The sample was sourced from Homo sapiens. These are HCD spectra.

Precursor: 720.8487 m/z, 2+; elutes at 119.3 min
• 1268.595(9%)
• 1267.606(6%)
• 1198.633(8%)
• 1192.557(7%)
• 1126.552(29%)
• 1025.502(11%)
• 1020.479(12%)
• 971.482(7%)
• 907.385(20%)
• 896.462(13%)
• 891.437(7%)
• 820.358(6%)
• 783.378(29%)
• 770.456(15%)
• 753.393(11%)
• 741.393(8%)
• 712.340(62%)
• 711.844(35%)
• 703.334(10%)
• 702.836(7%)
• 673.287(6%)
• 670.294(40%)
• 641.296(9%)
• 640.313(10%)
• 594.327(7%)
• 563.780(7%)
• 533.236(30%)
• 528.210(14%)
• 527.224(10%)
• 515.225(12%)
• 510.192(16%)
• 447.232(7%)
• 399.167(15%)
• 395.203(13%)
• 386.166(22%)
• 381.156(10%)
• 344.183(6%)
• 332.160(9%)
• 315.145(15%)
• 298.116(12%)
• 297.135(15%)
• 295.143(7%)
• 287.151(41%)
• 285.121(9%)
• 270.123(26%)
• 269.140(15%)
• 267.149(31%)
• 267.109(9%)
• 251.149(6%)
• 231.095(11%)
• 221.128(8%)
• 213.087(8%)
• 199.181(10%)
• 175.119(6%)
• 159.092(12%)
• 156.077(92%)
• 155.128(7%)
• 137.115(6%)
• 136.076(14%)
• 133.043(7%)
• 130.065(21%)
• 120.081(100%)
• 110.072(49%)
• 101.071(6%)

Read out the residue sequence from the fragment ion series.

From precursor m/z 720.8487 and charge 2+, the neutral mass comes to 1439.683 Da.

y series, read from the C-terminus, starting from water plus a proton (19.018):
y1 156.077: +137.059 = H
y2 285.121: +129.044 = E
y3 386.166: +101.045 = T
y4 533.236: +147.070 = F
y5 670.294: +137.058 = H
y6 783.378: +113.084 = L/I
y7 896.462: +113.084 = L/I
y8 1025.502: +129.040 = E
y9 1126.552: +101.050 = T
What remains between the final y ion and the whole peptide (MH+)? 314.14 = a gap (could be Q + W, in either order)

Sequence with mass gaps: [314.14 Da]TELLHFTEH. Each L may be isoleucine.

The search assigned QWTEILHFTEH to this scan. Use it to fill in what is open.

Gap 314.14 -> QW (314.138)
Calculated mass 1439.683 Da; observed 1439.683 Da.

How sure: firm, 99%
Marked peaks: 101.071 (a1); 110.072 (Imm-H); 120.081 (Imm-F); 156.077 (y1); 159.092 (Imm-W); 251.149 (internal-LH); 267.109 (y2-H2O); 285.121 (y2); 287.151 (a2); 297.135 (b2-H2O); 298.116 (b2-NH3); 315.145 (b2); 344.183 (internal-TEI); 386.166 (y3); 399.167 (b3-NH3); 515.225 (y4-H2O); 527.224 (b4-H2O); 528.210 (b4-NH3); 533.236 (y4); 563.780 (y9²⁺); 640.313 (b5-H2O); 641.296 (b5-NH3); 670.294 (y5); 711.844 (prec-H2O²⁺); 712.340 (prec-NH3²⁺); 753.393 (b6-H2O); 783.378 (y6); 891.437 (b7-NH3); 896.462 (y7); 1025.502 (y8); 1126.552 (y9); 1267.606 (b10-H2O); 1268.595 (b10-NH3)